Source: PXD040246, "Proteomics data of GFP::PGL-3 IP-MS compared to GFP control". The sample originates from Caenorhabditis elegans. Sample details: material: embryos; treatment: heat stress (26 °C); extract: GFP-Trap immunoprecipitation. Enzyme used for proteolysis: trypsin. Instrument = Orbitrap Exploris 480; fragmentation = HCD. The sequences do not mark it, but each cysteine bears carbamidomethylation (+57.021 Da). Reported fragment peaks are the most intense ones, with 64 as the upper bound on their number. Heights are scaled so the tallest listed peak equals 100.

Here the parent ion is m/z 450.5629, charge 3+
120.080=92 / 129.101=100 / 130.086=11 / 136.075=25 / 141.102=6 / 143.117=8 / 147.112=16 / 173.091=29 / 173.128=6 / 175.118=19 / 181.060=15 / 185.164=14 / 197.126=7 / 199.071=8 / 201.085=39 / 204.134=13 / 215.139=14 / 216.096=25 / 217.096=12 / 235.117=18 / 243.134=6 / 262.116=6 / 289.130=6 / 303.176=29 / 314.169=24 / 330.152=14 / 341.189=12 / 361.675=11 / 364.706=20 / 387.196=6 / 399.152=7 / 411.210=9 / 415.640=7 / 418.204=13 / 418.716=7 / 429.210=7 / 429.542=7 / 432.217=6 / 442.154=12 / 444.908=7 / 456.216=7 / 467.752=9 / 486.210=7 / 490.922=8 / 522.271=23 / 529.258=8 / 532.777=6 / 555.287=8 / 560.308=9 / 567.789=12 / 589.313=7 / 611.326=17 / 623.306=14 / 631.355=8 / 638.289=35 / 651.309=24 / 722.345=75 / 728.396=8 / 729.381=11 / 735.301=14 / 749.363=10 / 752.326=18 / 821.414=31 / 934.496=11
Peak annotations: y1-H2O = 129.101, y1-NH3 = 130.086, y1 = 147.112, b2-NH3 = 199.071, b2 = 216.096, internal AEL = 314.169, y6^2+ = 361.675, b4-NH3 = 399.152, y7^2+ = 411.210, y8^2+ = 467.752, y4 = 522.271, b5 = 529.258, y10^2+ = 567.789, y11-NH3^2+ = 623.306, y5 = 651.309, y6 = 722.345, y7 = 821.414, y8 = 934.496
Assignment: SQAELVAESCKK (prob. 99%)
Modified residues: only the fixed ones; Precursor error: +0.9 ppm; Explained intensity: 39%; Bonds covered: 7 of 11